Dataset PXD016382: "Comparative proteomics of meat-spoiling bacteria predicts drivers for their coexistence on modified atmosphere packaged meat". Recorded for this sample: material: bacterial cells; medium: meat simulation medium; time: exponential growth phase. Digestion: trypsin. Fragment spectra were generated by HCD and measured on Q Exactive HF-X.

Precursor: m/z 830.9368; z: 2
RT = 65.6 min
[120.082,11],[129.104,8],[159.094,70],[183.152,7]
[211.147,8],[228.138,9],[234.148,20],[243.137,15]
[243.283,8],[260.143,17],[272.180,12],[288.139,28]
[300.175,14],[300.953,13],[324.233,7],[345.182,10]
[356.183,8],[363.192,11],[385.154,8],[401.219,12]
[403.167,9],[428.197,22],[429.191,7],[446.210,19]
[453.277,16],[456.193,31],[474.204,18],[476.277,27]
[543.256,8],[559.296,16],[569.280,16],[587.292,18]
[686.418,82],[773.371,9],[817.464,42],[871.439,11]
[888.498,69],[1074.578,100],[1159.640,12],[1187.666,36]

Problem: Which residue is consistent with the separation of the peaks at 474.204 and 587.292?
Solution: Measured gap 113.088 versus residue mass 113.084: a match to leucine or isoleucine (L/I).

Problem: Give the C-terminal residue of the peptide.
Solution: K, that is, lysine.

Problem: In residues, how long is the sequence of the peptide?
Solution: A total of 14 residues.

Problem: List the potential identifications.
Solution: ADTWLWAMPILESK, probability 0.99

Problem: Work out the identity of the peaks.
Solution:
129.10	y1-H2O
159.09	imm. W
183.15	internal-PI-CO
211.15	internal-PI
234.15	y2
243.14	internal-LE
260.14	internal-TW-CO
272.18	internal-WL-CO
288.14	internal-TW
300.18	internal-WL
324.23	internal-PIL
345.18	y3-H2O
363.19	y3
385.15	internal-DTW-H2O
403.17	internal-DTW
446.21	a4
453.28	internal-PILE
456.19	b4-H2O
474.20	b4
476.28	y4
559.30	a5
569.28	b5-H2O
587.29	b5
686.42	y6
773.37	b6
817.46	y7
888.50	y8
1074.58	y9
1187.67	y10

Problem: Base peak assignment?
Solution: The ion y9 accounts for m/z 1074.578: the last 9 residues (WAMPILESK), charge 1+.